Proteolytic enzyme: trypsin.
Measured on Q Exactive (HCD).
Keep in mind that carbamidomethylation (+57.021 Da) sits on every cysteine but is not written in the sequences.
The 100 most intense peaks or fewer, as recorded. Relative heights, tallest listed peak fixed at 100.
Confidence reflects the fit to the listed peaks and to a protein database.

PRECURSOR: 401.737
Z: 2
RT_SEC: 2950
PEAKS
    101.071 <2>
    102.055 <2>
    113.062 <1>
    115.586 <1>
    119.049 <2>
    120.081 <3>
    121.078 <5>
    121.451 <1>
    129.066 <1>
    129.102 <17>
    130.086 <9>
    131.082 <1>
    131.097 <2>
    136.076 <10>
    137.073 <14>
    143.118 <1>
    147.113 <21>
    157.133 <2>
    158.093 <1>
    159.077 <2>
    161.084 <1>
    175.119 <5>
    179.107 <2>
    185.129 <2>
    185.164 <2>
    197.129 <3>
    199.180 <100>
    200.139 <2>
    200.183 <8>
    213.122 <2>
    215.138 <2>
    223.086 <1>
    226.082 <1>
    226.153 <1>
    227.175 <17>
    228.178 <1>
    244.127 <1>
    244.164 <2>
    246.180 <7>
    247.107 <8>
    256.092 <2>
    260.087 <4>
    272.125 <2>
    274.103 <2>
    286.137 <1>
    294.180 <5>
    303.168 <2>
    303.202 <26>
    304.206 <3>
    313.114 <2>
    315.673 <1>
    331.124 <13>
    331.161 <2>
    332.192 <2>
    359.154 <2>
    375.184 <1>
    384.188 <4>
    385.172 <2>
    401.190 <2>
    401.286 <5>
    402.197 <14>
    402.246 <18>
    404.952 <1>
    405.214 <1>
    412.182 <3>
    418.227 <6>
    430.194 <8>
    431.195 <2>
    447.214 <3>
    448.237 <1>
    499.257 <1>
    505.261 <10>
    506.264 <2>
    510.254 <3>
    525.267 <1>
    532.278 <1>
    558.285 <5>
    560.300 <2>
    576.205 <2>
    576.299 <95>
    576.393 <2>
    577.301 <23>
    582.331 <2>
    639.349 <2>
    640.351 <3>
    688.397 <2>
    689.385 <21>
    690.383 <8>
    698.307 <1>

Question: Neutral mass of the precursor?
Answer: The value is 801.459 Da, the product of (m/z − 1.00728) and 2.

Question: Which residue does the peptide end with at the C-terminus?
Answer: K (lysine).

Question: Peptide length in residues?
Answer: Its length is 8 residues.

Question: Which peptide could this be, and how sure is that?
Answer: LIASDGVK
Probability: 0.99

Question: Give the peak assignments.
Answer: y_1-18 at 129.102, y_1-17 at 130.086, internal-AS-28 at 131.082, y_1 at 147.113, internal-IA-28 at 157.133, internal-AS at 159.077, internal-IA at 185.129, a_2 at 199.180, a_2 M+1 at 200.183, b_2 at 227.175, b_2 M+1 at 228.178, y_5-18^2+ at 244.127, y_2 at 246.180, internal-ASD-18 at 256.092, internal-SDG at 260.087, internal-DGV at 272.125, internal-ASD at 274.103, y_3 at 303.202, y_3 M+1 at 304.206, internal-ASDG at 331.124, internal-SDGV at 359.154, y_4 at 418.227, y_5 at 505.261, y_5 M+1 at 506.264, y_6-18 at 558.285, y_6 at 576.299, y_6 M+1 at 577.301, y_7 at 689.385, y_7 M+1 at 690.383